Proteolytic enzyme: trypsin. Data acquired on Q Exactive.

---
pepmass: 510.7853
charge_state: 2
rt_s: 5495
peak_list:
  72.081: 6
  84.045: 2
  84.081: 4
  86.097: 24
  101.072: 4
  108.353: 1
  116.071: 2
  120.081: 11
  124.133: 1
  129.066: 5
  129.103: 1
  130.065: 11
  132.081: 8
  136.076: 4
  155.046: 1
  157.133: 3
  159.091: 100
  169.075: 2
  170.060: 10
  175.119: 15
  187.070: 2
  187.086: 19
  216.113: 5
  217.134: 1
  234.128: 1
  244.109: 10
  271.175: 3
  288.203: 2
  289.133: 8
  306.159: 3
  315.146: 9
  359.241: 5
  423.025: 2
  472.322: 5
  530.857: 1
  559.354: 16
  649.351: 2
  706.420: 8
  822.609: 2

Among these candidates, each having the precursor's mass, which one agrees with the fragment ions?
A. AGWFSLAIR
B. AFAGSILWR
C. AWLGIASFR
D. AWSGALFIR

Answer: A, AGWFSLAIR. Matched b and y ions stand at 8 for A, 1 for B, 1 for C and 2 for D.

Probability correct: 0.99
Peak labels:
imm. L/I 86.10
a(2) 101.07
imm. F 120.08
b(2) 129.07
imm. W 159.09
y(1) 175.12
internal GW-CO 216.11
internal GW 244.11
y(2)-NH3 271.18
y(2) 288.20
b(3) 315.15
y(3) 359.24
y(4) 472.32
y(5) 559.35
y(6) 706.42